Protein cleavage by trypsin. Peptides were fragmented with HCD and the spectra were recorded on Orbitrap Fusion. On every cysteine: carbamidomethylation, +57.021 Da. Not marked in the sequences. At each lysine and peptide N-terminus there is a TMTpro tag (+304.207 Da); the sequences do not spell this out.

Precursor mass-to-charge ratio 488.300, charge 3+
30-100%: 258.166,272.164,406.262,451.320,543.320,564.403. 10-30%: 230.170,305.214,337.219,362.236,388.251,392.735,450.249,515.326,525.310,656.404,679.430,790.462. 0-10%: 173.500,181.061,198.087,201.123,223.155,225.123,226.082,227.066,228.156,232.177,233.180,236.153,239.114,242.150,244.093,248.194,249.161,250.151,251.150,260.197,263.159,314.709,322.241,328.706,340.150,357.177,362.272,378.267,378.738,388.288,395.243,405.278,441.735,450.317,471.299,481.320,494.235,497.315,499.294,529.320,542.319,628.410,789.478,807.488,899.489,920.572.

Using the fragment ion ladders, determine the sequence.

Since the precursor at m/z 488.300 has charge 3+, its neutral mass is 1461.878 Da.

y series | from C-terminus | start H2O + H+ (19.018):
y1 451.320: +432.302 = K(+304.21)
y2 564.403: +113.083 = L/I
y3 679.430: +115.027 = D
y4 807.488: +128.058 = Q
y5 920.572: +113.084 = L/I
Going from the last y ion to the whole peptide (MH+): 542.31 = tentatively H + T, after taking off the terminal +304.21, order unknown

We read the b series from the N-terminus, starting from a proton (1.007):
b1 406.262: +405.255 = T with the terminal +304.21
b2 543.320: +137.058 = H
b3 656.404: +113.084 = L/I
b5 899.489: +243.085 = tentatively D + Q, or E + N, or G + W, order unknown
Last b ion to whole peptide (MH+, less water): 545.39 = tentatively K(+304.21) + L/I, order unknown

Record: peptide THLQDLK, matched; mass 1461.880 Da, calculated. Caveat: nothing in these steps tells L from I.

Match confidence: 99%
Peak assignments:
mz,ion
223.155,int(HL-CO)
242.150,int(LQ)
244.093,int(QD)
251.150,int(HL)
263.159,b2-H2O++
272.164,b2++
305.214,intact tag
328.706,b3++
357.177,int(LQD)
378.267,a1
392.735,b4++
395.243,y4-H2O++
406.262,b1
441.735,b5-NH3++
450.249,b5++
451.320,y1
494.235,int(HLQD)
515.326,a2
525.310,b2-H2O
529.320,y6++
543.320,b2
564.403,y2
628.410,a3
656.404,b3
679.430,y3
789.478,y4-H2O
790.462,y4-NH3
807.488,y4
899.489,b5
920.572,y5